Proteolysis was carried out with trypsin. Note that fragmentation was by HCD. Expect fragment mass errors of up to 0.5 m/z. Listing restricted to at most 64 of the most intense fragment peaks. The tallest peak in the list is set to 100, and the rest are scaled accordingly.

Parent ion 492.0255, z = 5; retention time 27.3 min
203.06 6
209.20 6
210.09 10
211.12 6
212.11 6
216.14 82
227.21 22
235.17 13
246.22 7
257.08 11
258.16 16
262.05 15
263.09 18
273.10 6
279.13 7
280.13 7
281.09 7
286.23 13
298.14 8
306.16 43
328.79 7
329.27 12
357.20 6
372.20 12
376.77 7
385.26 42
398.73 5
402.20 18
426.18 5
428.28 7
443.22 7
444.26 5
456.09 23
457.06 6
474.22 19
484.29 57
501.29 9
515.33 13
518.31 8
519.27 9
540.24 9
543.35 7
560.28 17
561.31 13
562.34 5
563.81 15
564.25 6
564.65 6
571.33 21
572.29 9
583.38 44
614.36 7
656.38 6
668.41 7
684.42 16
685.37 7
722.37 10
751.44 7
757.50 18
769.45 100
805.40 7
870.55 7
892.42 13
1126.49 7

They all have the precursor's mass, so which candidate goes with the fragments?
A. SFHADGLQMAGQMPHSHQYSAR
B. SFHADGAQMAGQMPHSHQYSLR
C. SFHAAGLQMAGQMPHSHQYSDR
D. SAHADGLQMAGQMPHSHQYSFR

C = SFHAAGLQMAGQMPHSHQYSDR. Matches among the b and y ions: 8 for A, 7 for B, 16 for C and 5 for D.

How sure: very strong, 99%
Fragment matches: b2 at 235.17, b6²⁺ at 286.23, b3 at 372.20, b4 at 443.22, y8²⁺ at 515.33, y4 at 540.24, y9²⁺ at 563.81, b6 at 571.33, b6 M+1 at 572.29, a7 at 656.38, y5 at 668.41, b7 at 684.42, b7 M+1 at 685.37, y13²⁺ at 757.50, y6 at 805.40, y7 at 892.42, y9 at 1126.49